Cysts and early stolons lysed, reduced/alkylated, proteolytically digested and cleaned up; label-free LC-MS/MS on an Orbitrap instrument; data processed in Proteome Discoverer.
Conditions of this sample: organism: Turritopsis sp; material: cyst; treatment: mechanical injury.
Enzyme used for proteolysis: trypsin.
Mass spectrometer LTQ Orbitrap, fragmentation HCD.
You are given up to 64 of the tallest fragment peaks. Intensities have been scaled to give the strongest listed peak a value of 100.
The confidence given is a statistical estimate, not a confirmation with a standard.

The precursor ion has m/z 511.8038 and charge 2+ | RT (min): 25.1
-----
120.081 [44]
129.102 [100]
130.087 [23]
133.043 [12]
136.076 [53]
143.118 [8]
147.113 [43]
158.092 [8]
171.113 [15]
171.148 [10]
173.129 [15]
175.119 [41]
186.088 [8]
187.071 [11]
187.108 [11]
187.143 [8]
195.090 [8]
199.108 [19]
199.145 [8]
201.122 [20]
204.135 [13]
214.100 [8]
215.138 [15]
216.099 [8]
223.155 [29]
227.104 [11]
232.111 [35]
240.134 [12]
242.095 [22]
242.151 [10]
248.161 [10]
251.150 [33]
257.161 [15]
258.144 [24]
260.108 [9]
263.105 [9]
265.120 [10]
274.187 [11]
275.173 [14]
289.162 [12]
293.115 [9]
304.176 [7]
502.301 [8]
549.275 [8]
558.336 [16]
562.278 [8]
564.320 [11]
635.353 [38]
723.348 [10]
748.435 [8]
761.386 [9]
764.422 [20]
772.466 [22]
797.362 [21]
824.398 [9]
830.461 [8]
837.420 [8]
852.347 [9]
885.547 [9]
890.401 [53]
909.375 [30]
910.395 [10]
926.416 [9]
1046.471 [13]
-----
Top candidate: HLAELAIQK
Posterior probability: 99%
Not ruled out: none in contention
Precursor mass error: +1.0 ppm; Intensity explained: 33%; Bonds covered: 6 of 8; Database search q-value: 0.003; Neutral mass: 1021.593 Da
Peaks accounted for:
-----
120.081 [44] <?>
129.102 [100] <y1-H2O>
130.087 [23] <y1-NH3>
133.043 [12] <?>
136.076 [53] <?>
143.118 [8] <?>
147.113 [43] <y1>
158.092 [8] <?>
171.113 [15] <?>
171.148 [10] <?>
173.129 [15] <?>
175.119 [41] <?>
186.088 [8] <?>
187.071 [11] <?>
187.108 [11] <?>
187.143 [8] <?>
195.090 [8] <?>
199.108 [19] <?>
199.145 [8] <?>
201.122 [20] <?>
204.135 [13] <?>
214.100 [8] <?>
215.138 [15] <?>
216.099 [8] <?>
223.155 [29] <a2>
227.104 [11] <?>
232.111 [35] <?>
240.134 [12] <?>
242.095 [22] <?>
242.151 [10] <?>
248.161 [10] <?>
251.150 [33] <b2>
257.161 [15] <y2-H2O>
258.144 [24] <y2-NH3>
260.108 [9] <?>
263.105 [9] <?>
265.120 [10] <?>
274.187 [11] <?>
275.173 [14] <y2>
289.162 [12] <?>
293.115 [9] <?>
304.176 [7] <b3-H2O>
502.301 [8] <?>
549.275 [8] <?>
558.336 [16] <?>
562.278 [8] <?>
564.320 [11] <b5>
635.353 [38] <b6>
723.348 [10] <?>
748.435 [8] <b7>
761.386 [9] <?>
764.422 [20] <?>
772.466 [22] <y7>
797.362 [21] <?>
824.398 [9] <?>
830.461 [8] <?>
837.420 [8] <?>
852.347 [9] <?>
885.547 [9] <y8>
890.401 [53] <?>
909.375 [30] <?>
910.395 [10] <?>
926.416 [9] <?>
1046.471 [13] <?>
-----